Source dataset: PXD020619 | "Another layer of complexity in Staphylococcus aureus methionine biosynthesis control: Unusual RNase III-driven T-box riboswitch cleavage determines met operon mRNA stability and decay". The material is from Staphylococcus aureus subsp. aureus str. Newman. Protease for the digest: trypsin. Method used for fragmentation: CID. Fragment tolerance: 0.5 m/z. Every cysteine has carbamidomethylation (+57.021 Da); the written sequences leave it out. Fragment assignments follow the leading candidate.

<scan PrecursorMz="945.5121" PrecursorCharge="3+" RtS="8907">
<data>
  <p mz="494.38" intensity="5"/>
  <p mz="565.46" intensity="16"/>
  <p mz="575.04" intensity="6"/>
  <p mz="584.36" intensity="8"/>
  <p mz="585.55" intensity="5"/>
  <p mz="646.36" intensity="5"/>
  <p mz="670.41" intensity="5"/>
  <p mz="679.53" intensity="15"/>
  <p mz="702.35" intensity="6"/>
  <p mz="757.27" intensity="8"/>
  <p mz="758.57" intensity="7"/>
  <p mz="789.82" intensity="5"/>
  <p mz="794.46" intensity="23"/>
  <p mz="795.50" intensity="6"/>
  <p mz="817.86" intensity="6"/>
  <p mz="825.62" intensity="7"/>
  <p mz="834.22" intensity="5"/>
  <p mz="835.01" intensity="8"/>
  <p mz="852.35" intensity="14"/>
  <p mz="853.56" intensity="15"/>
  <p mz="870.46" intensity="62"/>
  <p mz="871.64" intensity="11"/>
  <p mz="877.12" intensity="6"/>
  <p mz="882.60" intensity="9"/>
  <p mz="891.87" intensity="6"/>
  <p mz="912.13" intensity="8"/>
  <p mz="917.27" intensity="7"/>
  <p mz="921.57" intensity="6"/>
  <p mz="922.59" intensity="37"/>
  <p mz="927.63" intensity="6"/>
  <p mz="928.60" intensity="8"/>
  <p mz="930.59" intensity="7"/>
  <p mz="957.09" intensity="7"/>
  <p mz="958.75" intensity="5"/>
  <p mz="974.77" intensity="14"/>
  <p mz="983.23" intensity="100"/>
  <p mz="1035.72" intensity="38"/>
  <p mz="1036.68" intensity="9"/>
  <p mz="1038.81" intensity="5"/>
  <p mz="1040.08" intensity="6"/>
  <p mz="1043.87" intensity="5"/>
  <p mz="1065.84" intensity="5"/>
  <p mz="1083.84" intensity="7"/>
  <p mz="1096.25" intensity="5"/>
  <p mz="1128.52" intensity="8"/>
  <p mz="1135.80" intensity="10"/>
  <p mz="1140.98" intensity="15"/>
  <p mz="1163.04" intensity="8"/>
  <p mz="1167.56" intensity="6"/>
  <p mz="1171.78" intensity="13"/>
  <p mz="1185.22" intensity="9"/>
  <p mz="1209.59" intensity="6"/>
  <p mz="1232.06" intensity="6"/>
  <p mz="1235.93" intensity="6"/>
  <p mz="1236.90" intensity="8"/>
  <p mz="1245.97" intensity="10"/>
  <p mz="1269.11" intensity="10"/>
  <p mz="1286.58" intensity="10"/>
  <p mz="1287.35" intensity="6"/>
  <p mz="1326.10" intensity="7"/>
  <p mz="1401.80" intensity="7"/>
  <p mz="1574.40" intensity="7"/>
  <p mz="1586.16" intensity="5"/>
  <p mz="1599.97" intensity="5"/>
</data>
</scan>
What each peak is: 565.46: y5, 575.04: y10(2+), 670.41: b6, 679.53: y6, 794.46: y7, 795.50: y7 13C, 835.01: b15-18(2+), 853.56: b8-17, 870.46: b8, 871.64: b8 13C, 922.59: y8, 957.09: b17(2+), 983.23: y17(2+), 1035.72: y9, 1036.68: y9 13C, 1135.80: b20(2+), 1140.98: y20(2+), 1245.97: y22-18(2+), 1269.11: b23(2+), 1599.97: b14
Interpretation: LNVDIDSLPLQDLYSIIQDNPGLLR(+10.01)
ID confidence: 0.90
Other possibilities: n/a
Mods: a heavy SILAC label on R25
Mass error: +1.5 ppm
Share of listed intensity explained: 57%
Cleavages seen: 11 of 24
Taxon: Staphylococcus aureus